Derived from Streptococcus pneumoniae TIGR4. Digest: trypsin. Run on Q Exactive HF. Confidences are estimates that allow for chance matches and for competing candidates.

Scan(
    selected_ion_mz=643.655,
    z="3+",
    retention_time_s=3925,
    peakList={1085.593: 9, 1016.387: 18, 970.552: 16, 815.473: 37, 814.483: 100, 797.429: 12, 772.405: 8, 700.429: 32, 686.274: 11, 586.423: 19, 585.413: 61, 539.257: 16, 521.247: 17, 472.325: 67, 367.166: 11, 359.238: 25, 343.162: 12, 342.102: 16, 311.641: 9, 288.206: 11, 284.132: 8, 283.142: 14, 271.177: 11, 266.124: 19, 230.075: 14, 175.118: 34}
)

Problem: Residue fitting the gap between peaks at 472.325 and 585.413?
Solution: Gap of 113.088 observed, consistent with residue mass 113.084 for leucine or isoleucine (L/I).

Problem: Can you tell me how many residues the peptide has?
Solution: The peptide has 19 residues.

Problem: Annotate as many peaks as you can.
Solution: y7 = 814.483; y4 = 472.325; y5 = 585.413; y1 = 175.118; y6 = 700.429; y3 = 359.238; b3 = 266.124; b6-H2O = 521.247; y9 = 970.552; b6 = 539.257; internal ND = 230.075; internal NDI = 343.162; b4 = 367.166; y2-NH3 = 271.177; y2 = 288.206; y10 = 1085.593

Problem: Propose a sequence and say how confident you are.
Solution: AGHTTAM(ox)TGDGVNDILALR
Probability correct: 99%